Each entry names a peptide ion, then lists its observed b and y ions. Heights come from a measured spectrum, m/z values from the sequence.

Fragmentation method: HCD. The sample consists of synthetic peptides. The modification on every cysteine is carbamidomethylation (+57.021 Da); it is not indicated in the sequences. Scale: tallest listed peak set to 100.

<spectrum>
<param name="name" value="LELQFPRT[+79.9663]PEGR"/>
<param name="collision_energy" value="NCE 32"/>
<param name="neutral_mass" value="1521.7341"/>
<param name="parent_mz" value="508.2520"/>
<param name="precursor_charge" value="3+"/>
<mz_values>175.1190 181.0951 232.1404 243.1339 446.7055 458.2358 520.2397 640.8110 705.3323</mz_values>
<intensity_values>17 5 36 94 39 100 45 89 36</intensity_values>
<assignment>"y1" "y3^2+" "y2" "b2" "y7^2+" "y4" "y8^2+" "y10^2+" "y11^2+"</assignment>
</spectrum>

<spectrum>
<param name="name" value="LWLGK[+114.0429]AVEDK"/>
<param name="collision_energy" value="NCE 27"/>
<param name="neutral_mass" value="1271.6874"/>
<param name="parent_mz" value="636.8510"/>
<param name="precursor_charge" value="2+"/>
<mz_values>147.1128 262.1397 300.1707 391.1823 413.2547 470.2762 487.2693 490.2508 561.2878 580.3090 712.4141 783.4512 803.4258 860.4472 882.5196 973.5313 1011.5622 1126.5891 1159.6106</mz_values>
<intensity_values>4 9 65 8 8 3 12 6 9 24 5 3 7 63 4 100 3 3 5</intensity_values>
<assignment>"y1" "y2" "b2" "y3" "b3" "b4" "y8^2+" "y4" "y5" "y9^2+" "b5" "b6" "y6" "y7" "b7" "y8" "b8" "b9" "y9"</assignment>
</spectrum>

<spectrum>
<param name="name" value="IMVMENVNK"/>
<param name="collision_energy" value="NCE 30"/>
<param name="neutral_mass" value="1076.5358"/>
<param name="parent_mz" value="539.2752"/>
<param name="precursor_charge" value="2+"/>
<mz_values>147.1128 245.1318 261.1557 344.2002 360.2242 417.2129 474.2671 603.3097 734.3502 817.3947 833.4186 964.4590</mz_values>
<intensity_values>15 54 17 7 5 2 11 21 51 5 100 28</intensity_values>
<assignment>"y1" "b2" "y2" "b3" "y3" "y7^2+" "y4" "y5" "y6" "b7" "y7" "y8"</assignment>
</spectrum>

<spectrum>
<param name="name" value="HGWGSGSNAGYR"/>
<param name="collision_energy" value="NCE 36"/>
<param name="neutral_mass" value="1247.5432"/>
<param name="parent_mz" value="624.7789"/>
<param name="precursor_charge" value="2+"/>
<mz_values>175.1190 195.0876 381.1670 395.2037 438.1884 466.2408 525.2205 527.7387 580.2838 667.3158 724.3373 811.3693 868.3907 1054.4701 1111.4916</mz_values>
<intensity_values>18 100 10 4 4 3 3 2 2 3 10 13 58 56 89</intensity_values>
<assignment>"y1" "b2" "b3" "y3" "b4" "y4" "b5" "y10^2+" "y5" "y6" "y7" "y8" "y9" "y10" "y11"</assignment>
</spectrum>